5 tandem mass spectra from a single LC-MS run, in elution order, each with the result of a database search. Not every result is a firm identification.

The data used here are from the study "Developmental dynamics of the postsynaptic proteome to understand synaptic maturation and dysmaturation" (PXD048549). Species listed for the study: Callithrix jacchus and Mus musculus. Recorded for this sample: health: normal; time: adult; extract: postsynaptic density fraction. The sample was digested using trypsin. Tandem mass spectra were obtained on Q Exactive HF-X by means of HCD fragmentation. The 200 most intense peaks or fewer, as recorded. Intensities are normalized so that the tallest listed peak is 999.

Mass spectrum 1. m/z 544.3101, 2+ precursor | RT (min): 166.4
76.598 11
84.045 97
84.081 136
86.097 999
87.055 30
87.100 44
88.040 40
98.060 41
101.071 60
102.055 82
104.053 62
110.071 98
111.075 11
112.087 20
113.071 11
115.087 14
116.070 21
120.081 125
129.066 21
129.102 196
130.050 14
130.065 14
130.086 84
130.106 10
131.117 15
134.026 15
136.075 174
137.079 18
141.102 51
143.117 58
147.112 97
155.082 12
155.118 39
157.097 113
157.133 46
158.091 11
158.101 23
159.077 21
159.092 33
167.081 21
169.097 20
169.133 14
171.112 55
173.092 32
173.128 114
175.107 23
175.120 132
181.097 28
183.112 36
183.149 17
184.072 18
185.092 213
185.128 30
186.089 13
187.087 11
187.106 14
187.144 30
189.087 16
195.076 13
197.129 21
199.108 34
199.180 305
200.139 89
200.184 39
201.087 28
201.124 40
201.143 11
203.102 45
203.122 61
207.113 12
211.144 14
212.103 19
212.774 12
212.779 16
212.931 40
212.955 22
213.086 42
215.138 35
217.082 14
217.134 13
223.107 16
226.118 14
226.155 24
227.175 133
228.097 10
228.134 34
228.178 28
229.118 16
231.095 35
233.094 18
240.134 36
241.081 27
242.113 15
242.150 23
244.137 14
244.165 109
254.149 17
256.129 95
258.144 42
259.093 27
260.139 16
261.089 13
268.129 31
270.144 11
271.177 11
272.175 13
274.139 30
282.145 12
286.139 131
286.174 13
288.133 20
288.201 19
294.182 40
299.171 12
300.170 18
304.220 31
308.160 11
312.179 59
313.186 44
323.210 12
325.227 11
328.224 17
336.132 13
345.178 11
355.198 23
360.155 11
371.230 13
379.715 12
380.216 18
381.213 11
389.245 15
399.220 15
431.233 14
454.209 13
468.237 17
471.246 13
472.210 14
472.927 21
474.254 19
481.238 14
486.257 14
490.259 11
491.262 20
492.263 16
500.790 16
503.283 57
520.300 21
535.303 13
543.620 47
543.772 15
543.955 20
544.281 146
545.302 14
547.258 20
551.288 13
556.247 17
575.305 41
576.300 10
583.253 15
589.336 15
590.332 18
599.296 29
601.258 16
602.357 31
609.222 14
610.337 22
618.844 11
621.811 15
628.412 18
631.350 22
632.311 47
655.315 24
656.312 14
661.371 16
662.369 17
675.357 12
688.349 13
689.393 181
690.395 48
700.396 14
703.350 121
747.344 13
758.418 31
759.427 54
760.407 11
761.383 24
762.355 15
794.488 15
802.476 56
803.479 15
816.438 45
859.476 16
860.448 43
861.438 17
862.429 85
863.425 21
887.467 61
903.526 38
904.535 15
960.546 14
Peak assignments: 84.045 is Imm-Q-NH3; 86.097 is Imm-L/I; 87.100 is Imm-L/I isotope; 101.071 is Imm-Q; 112.087 is Imm-R-NH3; 158.091 is y1-NH3; 175.120 is y1; 189.087 is b2; 258.144 is a3; 268.129 is b3-H2O; 286.139 is b3; 371.230 is a4; 381.213 is b4-H2O; 399.220 is b4; 486.257 is b5; 535.303 is precursor-H2O^2; 602.357 is y5; 689.393 is y6; 690.395 is y6 isotope; 802.476 is y7; 803.479 is y7 isotope
Top candidate: TSPLSLQSVR
Posterior probability: 40%
Other contenders: none close

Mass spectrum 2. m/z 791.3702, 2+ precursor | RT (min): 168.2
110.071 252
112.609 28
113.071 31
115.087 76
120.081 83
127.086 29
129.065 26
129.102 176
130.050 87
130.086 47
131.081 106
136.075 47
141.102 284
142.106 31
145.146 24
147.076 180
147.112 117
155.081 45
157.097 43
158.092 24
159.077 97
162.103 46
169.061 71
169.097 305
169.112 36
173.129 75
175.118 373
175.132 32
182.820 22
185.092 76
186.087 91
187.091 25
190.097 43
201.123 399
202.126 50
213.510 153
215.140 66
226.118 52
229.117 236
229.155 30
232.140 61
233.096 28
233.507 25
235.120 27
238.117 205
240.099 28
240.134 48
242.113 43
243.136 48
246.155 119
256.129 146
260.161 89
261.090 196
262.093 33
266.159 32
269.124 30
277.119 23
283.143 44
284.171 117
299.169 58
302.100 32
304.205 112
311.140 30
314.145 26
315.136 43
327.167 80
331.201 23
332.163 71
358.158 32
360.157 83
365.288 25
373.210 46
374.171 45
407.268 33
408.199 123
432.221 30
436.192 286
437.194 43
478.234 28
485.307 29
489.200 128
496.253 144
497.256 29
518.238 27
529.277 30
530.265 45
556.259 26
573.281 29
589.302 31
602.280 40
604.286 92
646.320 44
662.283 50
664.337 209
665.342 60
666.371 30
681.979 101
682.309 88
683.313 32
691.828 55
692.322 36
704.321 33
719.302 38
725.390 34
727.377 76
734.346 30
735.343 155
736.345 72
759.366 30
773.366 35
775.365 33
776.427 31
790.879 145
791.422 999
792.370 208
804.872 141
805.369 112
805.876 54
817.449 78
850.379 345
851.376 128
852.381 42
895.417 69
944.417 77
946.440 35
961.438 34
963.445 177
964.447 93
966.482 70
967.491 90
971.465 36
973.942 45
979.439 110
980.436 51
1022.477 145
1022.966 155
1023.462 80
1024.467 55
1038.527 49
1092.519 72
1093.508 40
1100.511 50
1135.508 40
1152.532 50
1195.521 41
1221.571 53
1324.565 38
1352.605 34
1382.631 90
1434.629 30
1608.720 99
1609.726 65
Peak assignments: 110.071 is Imm-H; 129.102 is y1-H2O; 130.086 is y1-NH3; 147.112 is y1; 201.123 is a2; 202.126 is a2 isotope; 229.117 is b2; 266.159 is y2-H2O; 284.171 is y2; 332.163 is a3; 360.157 is b3; 374.171 is internal-IME; 478.234 is y4-H2O; 489.200 is b4; 496.253 is y4; 497.256 is y4 isotope; 602.280 is b5; 646.320 is y6-H2O; 664.337 is y6; 665.342 is y6 isotope; 775.365 is y7-H2O; 961.438 is y9-H2O; 979.439 is y9; 980.436 is y9 isotope; 1092.519 is y10; 1221.571 is y11; 1352.605 is y12; 1434.629 is b13
Top candidate: DIMEIEGEPAPDHK selected as M+1
Posterior probability: 99%
Other contenders: none close
Modifications: none
Backbone bonds with an ion: 8 of 13
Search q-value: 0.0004
Residues whose order the peaks leave open: D1-I2, E6-E8, P9-A10, P11-D12

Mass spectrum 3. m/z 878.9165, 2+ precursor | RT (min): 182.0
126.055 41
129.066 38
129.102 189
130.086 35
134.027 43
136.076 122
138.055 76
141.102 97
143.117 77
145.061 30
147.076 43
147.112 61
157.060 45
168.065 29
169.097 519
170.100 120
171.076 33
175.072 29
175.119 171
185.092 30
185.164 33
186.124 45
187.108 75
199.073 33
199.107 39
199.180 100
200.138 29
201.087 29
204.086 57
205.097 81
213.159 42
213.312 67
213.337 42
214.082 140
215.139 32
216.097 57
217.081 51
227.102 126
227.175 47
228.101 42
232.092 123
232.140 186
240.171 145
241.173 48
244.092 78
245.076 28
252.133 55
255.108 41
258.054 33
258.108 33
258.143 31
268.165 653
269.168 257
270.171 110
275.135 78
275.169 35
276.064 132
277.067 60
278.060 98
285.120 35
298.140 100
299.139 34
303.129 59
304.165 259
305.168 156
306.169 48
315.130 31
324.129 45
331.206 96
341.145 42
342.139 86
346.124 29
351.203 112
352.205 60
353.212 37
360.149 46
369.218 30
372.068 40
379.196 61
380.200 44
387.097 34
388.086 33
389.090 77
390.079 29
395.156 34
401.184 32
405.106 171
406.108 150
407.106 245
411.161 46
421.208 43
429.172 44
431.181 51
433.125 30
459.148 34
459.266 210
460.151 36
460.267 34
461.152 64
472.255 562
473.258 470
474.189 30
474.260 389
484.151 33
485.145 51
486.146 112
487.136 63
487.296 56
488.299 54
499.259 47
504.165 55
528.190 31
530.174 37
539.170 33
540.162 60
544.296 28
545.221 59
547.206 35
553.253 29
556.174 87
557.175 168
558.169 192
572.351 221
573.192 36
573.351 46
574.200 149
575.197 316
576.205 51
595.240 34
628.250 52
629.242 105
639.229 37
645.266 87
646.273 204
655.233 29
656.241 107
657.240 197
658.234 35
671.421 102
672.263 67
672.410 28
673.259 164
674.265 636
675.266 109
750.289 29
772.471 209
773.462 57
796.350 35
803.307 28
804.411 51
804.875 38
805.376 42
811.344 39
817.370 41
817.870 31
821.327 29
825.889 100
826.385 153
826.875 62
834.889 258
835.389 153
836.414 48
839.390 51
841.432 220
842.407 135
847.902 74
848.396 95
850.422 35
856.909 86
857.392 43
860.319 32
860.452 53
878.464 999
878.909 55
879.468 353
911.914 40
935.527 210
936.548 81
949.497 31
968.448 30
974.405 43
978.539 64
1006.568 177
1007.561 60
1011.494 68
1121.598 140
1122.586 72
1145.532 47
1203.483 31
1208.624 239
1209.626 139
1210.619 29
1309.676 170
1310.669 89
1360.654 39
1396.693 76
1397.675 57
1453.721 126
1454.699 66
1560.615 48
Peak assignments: 136.076 is Imm-Y; 147.076 is a2; 157.060 is b2-H2O; 175.072 is b2; 175.119 is y1; 214.082 is b3-H2O; 216.097 is internal-SGA; 232.092 is b3; 232.140 is y2; 275.135 is a4; 285.120 is b4-H2O; 303.129 is b4; 331.206 is y3; 342.139 is b5-H2O; 360.149 is b5; 429.172 is b6-H2O; 459.266 is y4; 460.267 is y4 isotope; 572.351 is y5; 573.351 is y5 isotope; 671.421 is y6; 750.289 is b9; 772.471 is y7; 803.307 is b10-H2O; 821.327 is b10; 935.527 is y8; 1006.568 is y9; 1121.598 is y10; 1208.624 is y11; 1209.626 is y11 isotope; 1210.619 is y11 2nd isotope; 1309.676 is y12; 1310.669 is y12 isotope; 1396.693 is y13; 1453.721 is y14
Top candidate: SSGAGSTSDAYTVIQVGR selected as M+1
Posterior probability: 80%
Other contenders: none close

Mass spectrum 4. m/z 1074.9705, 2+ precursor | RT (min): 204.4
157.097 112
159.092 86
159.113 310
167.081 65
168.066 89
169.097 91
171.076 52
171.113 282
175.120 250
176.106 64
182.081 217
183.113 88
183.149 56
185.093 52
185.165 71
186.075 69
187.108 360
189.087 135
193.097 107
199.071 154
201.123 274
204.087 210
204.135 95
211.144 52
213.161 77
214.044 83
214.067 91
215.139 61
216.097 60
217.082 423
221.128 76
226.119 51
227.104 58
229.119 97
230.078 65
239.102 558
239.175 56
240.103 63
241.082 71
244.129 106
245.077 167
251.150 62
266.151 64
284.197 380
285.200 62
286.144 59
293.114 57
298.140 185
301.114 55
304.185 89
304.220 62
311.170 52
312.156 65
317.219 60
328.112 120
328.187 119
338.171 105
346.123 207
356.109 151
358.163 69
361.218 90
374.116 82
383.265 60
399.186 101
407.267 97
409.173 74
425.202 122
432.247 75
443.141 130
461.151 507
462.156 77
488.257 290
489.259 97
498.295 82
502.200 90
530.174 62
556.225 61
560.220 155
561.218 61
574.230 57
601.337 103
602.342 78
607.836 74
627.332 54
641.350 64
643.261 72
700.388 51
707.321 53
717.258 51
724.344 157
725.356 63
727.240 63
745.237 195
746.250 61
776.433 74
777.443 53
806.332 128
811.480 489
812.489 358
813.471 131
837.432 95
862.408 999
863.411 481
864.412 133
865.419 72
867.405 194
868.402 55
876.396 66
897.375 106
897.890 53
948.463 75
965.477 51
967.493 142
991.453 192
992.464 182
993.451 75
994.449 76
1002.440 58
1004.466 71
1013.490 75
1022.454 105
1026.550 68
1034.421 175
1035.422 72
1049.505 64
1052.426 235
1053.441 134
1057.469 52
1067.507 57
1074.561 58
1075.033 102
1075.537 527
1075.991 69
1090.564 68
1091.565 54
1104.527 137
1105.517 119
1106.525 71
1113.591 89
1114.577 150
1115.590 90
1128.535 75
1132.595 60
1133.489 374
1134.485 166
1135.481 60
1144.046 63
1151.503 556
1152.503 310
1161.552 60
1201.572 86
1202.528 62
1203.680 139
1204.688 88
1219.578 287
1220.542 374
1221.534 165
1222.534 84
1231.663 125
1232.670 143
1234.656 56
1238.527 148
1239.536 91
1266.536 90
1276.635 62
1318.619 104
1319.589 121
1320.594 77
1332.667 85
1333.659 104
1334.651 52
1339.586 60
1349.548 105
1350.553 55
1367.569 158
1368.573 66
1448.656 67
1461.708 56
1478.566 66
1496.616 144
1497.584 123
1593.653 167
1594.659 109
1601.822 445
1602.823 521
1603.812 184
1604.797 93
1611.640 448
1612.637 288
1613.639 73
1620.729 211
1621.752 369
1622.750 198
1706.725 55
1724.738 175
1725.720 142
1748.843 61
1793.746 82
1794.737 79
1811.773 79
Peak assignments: 182.081 is y1; 189.087 is a2; 199.071 is b2-H2O; 217.082 is b2; 226.119 is internal-SVG-H2O; 239.102 is y2; 240.103 is y2 isotope; 244.129 is internal-SVG; 328.112 is b3-H2O; 338.171 is y3; 346.123 is b3; 356.109 is internal-EED-H2O; 358.163 is internal-EDI; 374.116 is internal-EED; 407.267 is internal-PPIV; 425.202 is y4; 461.151 is internal-SEED; 462.156 is internal-SEED isotope; 727.240 is b6-H2O; 745.237 is b6; 806.332 is b14^2; 897.375 is b16-H2O^2; 1034.421 is b9-H2O; 1035.422 is b9-H2O isotope; 1052.426 is b9; 1133.489 is b10-H2O; 1134.485 is b10-H2O isotope; 1135.481 is b10-H2O 2nd isotope; 1151.503 is b10; 1152.503 is b10 isotope; 1220.542 is b11-H2O; 1238.527 is b11; 1239.536 is b11 isotope; 1339.586 is a12; 1349.548 is b12-H2O; 1350.553 is b12-H2O isotope; 1367.569 is b12; 1368.573 is b12 isotope; 1496.616 is b13; 1593.653 is b14-H2O; 1594.659 is b14-H2O isotope; 1611.640 is b14; 1612.637 is b14 isotope; 1613.639 is b14 2nd isotope; 1706.725 is b15-H2O; 1724.738 is b15; 1793.746 is b16-H2O; 1794.737 is b16-H2O isotope; 1811.773 is b16
Top candidate: ESETC[Carboxymethyl]HPPIVSEEDISVGY
Posterior probability: 99%
Other contenders: none close
Modifications: carboxymethylation on C5
Backbone bonds with an ion: 13 of 18
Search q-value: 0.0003
Residues whose order the peaks leave open: E1-S2, T4-H6, P7-I9

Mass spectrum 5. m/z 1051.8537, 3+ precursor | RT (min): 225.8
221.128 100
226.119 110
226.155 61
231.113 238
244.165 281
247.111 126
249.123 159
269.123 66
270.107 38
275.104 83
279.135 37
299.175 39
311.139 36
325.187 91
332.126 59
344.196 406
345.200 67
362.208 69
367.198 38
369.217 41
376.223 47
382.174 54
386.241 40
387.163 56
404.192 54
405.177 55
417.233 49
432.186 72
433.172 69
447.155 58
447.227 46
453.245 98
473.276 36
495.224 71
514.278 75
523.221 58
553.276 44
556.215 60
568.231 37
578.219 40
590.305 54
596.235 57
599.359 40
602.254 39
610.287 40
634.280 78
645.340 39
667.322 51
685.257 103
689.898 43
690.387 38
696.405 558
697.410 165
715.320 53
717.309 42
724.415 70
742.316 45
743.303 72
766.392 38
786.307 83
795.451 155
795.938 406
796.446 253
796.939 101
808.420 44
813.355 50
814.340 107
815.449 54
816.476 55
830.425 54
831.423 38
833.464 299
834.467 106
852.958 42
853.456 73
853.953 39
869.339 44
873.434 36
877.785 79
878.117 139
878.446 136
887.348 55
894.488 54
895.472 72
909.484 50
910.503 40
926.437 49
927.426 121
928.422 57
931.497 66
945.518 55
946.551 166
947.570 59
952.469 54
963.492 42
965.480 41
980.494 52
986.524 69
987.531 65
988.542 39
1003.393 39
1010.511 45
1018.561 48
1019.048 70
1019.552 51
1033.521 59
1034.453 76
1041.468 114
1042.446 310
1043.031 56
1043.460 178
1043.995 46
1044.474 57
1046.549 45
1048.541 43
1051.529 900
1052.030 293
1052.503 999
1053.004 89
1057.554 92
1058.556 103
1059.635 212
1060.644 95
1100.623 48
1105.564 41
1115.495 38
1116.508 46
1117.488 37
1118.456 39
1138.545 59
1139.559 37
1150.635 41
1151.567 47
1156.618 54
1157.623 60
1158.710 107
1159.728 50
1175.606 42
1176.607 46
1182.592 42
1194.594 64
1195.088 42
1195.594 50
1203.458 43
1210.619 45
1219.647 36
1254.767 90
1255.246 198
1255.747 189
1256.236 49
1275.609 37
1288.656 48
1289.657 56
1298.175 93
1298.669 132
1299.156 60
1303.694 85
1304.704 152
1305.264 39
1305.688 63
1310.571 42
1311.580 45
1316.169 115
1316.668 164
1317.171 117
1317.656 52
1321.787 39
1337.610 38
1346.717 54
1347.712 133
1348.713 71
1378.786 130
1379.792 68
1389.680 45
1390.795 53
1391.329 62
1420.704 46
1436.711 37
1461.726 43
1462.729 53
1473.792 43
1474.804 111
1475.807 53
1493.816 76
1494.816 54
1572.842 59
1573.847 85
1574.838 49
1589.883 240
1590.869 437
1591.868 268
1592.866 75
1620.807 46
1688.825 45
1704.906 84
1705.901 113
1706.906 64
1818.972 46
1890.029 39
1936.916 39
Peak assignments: 221.128 is a2; 226.119 is internal-QP; 226.155 is y2-H2O; 231.113 is b2-H2O; 244.165 is y2; 247.111 is internal-LC[Carboxymethyl]-CO; 249.123 is b2; 269.123 is internal-PNG; 270.107 is internal-PN[Deamidated]G; 275.104 is internal-LC[Carboxymethyl]; 311.139 is internal-YF; 325.187 is internal-PNL; 344.196 is b3-H2O; 345.200 is b3-H2O isotope; 362.208 is b3; 376.223 is internal-YVL; 382.174 is internal-YFA; 417.233 is y7^2; 432.186 is internal-PNGY; 433.172 is internal-PN[Deamidated]GY; 447.227 is internal-FAID; 453.245 is internal-PNLQ; 523.221 is b4; 599.359 is y5; 689.898 is y12^2; 696.405 is y6; 697.410 is y6 isotope; 742.316 is internal-PNGYYF; 795.938 is y14^2; 796.446 is y14^2 isotope; 833.464 is y7; 834.467 is y7 isotope; 853.456 is y15^2; 853.953 is y15^2 isotope; 945.518 is y17^2; 946.551 is y8; 1019.048 is y18^2; 1019.552 is y18^2 isotope; 1059.635 is y9; 1060.644 is y9 isotope; 1158.710 is y10; 1210.619 is y21^2; 1316.169 is y23^2; 1316.668 is y23^2 isotope; 1317.171 is y23^2 2nd isotope; 1378.786 is y12; 1379.792 is y12 isotope; 1493.816 is y13; 1494.816 is y13 isotope; 1573.847 is y14-NH3; 1574.838 is y14-NH3 isotope; 1590.869 is y14; 1591.868 is y14 isotope; 1592.866 is y14 2nd isotope; 1705.901 is y15; 1706.906 is y15 isotope; 1818.972 is y16; 1890.029 is y17
Top candidate: FTLC[Carboxymethyl]PNGYYFAIDPN[Deamidated]GYVLLHPNLQPK
Posterior probability: 98%
Other contenders: none close
Modifications: carboxymethylation on C4 and deamidation on N15
Backbone bonds with an ion: 18 of 26
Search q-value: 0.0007
Residues whose order the peaks leave open: F1-T2, P5-N6, G7-Y9, G16-Y17, N23-Q25, P26-K27